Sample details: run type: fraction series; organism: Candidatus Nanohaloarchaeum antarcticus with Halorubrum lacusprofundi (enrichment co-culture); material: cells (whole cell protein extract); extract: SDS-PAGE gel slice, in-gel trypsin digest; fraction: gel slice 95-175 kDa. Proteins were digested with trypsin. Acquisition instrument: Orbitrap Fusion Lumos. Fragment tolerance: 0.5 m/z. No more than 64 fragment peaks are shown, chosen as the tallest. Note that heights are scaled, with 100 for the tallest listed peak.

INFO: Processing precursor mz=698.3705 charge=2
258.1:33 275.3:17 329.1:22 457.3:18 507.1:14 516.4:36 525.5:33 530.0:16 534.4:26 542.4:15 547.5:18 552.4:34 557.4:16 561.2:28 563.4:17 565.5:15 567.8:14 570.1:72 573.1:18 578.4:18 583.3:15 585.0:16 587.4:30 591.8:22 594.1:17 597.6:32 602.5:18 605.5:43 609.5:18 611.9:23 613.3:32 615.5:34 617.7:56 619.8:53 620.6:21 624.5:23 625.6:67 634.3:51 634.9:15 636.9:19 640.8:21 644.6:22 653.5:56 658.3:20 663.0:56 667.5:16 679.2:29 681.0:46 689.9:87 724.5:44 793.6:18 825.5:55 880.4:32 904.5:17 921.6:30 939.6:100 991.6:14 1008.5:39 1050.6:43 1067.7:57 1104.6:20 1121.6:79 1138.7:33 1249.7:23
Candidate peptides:
1. AGEAQNTAHQLKK	very high, 99%
Mods: none; Theoretical neutral mass: 1394.7266 Da; Precursor mass error: -0.1 ppm; Explained intensity: 44%; Precursor neutral mass: 1394.726 Da
Ions assigned: 939.6 = y8, 1121.6 = b11, 570.1 = y10^2, 625.6 = b12^2 or y11-H2O^2, 1067.7 = y9, 663.0 = y12^2, 653.5 = y5, 825.5 = y7, 724.5 = y6, 1008.5 = b10, 516.4 = y4, 1138.7 = y10, 258.1 = b3, 880.4 = b9, 534.4 = y9^2, 1249.7 = b12, 329.1 = b4, 1104.6 = b11-NH3, 457.3 = b5, 275.3 = y2, 991.6 = b10-NH3